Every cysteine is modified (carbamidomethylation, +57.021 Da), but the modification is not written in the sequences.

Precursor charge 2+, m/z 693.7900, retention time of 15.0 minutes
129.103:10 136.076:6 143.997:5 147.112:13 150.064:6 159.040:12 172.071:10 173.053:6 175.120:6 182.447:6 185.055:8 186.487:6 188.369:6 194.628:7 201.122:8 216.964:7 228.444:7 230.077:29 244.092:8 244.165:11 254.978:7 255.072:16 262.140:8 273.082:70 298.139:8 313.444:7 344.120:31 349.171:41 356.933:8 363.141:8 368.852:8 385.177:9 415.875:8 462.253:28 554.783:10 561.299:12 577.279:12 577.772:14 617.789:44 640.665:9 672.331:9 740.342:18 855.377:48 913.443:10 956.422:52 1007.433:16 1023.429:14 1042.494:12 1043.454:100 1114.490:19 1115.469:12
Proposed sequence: (carb)-N(deam)NASTDYDLSDK (80%) / (carb)-NN(deam)ASTDYDLSDK (20%)
The site of the modification is ambiguous.
Species: Homo sapiens
Annotation (first sequence): y1-H2O = 129.103; imm. Y = 136.076; y1 = 147.112; b1 = 159.040; LS internal = 201.122; b2-H2O = 255.072; y2 = 262.140; b2 = 273.082; b3 = 344.120; y3 = 349.171; y4 = 462.253; y5 = 577.279; y6 = 740.342; y7 = 855.377; y8 = 956.422; y9 = 1043.454; y10 = 1114.490

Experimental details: Species: Homo sapiens. Conditions of this sample: run type: fraction series; strain: HEK293; material: cells; fraction: 02. Proteins were cut into peptides with trypsin. Method used for fragmentation: HCD.